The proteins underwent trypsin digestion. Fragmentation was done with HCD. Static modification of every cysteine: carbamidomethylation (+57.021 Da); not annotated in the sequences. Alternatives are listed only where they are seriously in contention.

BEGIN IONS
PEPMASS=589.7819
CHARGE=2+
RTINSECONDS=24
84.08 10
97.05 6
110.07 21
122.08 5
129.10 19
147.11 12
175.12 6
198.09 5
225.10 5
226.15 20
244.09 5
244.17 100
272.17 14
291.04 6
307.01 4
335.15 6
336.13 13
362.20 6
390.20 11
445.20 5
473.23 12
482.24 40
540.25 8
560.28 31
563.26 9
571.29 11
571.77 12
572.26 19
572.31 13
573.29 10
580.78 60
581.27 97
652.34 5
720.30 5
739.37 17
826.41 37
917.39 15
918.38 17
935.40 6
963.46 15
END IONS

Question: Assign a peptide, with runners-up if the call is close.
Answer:
1. QSHSSSSPHPK - 0.99

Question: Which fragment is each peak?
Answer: 147.11 y1; 244.17 y2; 652.34 y6; 739.37 y7; 826.41 y8; 963.46 y9; 482.24 y9^2; 935.40 b9; 129.10 y1-H2O; 226.15 y2-H2O; 473.23 y9-H2O^2; 198.09 b2-H2O; 335.15 b3-H2O; 336.13 b3-NH3; 917.39 b9-H2O; 918.38 b9-NH3; 580.78 precursor-H2O^2; 581.27 precursor-NH3^2; 225.10 internal SH; 84.08 Imm-K-NH3; 110.07 Imm-H

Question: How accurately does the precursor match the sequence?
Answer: Calc. m/z 589.7811, error +1.4 ppm.